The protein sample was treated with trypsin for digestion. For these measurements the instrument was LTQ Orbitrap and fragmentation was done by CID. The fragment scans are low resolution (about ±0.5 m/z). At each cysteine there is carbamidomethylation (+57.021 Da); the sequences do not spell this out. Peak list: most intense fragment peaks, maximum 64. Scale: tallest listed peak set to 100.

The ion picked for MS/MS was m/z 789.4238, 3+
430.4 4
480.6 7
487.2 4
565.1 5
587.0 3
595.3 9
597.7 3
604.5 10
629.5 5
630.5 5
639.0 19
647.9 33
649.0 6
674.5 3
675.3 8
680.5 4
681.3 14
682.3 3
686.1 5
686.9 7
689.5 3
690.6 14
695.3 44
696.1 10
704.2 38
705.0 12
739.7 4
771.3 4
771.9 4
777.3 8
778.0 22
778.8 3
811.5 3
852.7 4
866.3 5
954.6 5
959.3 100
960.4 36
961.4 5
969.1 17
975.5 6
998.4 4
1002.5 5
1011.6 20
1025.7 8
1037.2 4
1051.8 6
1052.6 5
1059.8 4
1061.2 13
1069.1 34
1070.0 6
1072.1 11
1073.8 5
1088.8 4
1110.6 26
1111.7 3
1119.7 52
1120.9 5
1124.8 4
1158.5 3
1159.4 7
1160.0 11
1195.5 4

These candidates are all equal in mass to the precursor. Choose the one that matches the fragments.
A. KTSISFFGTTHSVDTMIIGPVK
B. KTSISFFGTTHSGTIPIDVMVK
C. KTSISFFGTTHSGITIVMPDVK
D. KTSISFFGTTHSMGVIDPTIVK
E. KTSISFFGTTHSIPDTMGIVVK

The answer is E, KTSISFFGTTHSIPDTMGIVVK. b and y ions that find a matching peak: 15 for A, 15 for B, 15 for C, 14 for D and 19 for E.

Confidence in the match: confident, 99%
Fragment matches: y9 959.3; y21++ 1119.7; b13-H2O++ 695.3; b13++ 704.2; y9 M+1 960.4; y20++ 1069.1; b12++ 647.9; b21++ or y21-H2O++ 1110.6; y15++ 778.0; b19++ 1011.6; b12-NH3++ or b12-H2O++ 639.0; y18++ or b9 969.1; y13-NH3++ or y13-H2O++ 690.6; b20++ 1061.2; y10 1072.1; b11++ 604.5; b11-H2O++ 595.3; y19++ 1025.7; y11 1159.4